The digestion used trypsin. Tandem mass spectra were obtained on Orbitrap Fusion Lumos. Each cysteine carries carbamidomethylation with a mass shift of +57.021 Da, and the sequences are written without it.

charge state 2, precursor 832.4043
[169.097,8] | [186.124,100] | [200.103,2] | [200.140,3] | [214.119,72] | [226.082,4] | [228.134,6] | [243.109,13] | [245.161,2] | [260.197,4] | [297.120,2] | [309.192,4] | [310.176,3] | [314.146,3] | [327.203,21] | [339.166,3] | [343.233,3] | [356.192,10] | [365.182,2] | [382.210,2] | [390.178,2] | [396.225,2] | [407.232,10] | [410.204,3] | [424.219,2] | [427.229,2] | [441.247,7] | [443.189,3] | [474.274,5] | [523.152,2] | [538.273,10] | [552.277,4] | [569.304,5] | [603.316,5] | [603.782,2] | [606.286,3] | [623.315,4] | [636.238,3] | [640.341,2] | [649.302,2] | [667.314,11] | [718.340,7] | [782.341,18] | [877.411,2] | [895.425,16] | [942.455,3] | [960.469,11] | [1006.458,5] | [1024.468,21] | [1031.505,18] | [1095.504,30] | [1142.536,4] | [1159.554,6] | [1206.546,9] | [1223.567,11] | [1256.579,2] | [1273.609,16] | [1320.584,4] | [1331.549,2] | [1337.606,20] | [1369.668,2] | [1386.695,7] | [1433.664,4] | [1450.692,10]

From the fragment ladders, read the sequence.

The precursor, m/z 832.4043 with charge state 2+, has neutral mass 1662.794 Da.

y ladder, starting at 19.018 for water plus a proton, read from the C-terminus:
y2 260.197: +241.179 = tentatively K + L/I, order unknown
y3 407.232: +147.035 = M(+15.99)
y4 538.273: +131.041 = M
y5 667.314: +129.041 = E
y6 782.341: +115.027 = D
y7 895.425: +113.084 = L/I
y8 1024.468: +129.043 = E
y9 1095.504: +71.036 = A
y10 1223.567: +128.063 = Q
y11 1337.606: +114.039 = N
y12 1450.692: +113.086 = L/I
MH+ exceeds the last y ion by 213.11, corresponding to tentatively G + R, or N + V, order unknown

b ions: N-terminus first, starting mass one proton (1.007):
b2 214.119: +213.112 = tentatively G + R, or N + V, order unknown
b3 327.203: +113.084 = L/I
b4 441.247: +114.044 = N
b5 569.304: +128.057 = Q
b6 640.341: +71.037 = A

The steps fix {213.112}LNQAELDEMM[Oxidation]{241.179}, where a mass stands for residues that they leave open. L stands for leucine or isoleucine, which have the same mass.

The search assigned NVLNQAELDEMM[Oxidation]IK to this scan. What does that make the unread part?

213.112: NV, 213.111 by calculation
241.179: IK, 241.179 by calculation
Calculated mass 1662.796 Da; observed 1662.794 Da.

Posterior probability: 95%
Peaks accounted for:
186.124  a2
200.103  internal QA
200.140  internal LN-CO
214.119  b2
228.134  internal LN
243.109  internal NQ
260.197  y2
309.192  b3-H2O
310.176  b3-NH3
314.146  internal NQA
327.203  b3
343.233  y3-CH4SO
356.192  internal LNQ
407.232  y3
424.219  b4-NH3
427.229  internal LNQA
441.247  b4
443.189  internal NQAE
474.274  y4-CH4SO
523.152  internal DEMM[Oxidation]
538.273  y4
552.277  b5-NH3
569.304  b5
603.316  y5-CH4SO
623.315  b6-NH3
640.341  b6
649.302  y5-H2O
667.314  y5
718.340  y6-CH4SO
782.341  y6
877.411  y7-H2O
895.425  y7
960.469  y8-CH4SO
1006.458  y8-H2O
1024.468  y8
1031.505  y9-CH4SO
1095.504  y9
1206.546  y10-NH3
1223.567  y10
1273.609  y11-CH4SO
1320.584  y11-NH3
1337.606  y11
1386.695  y12-CH4SO
1433.664  y12-NH3
1450.692  y12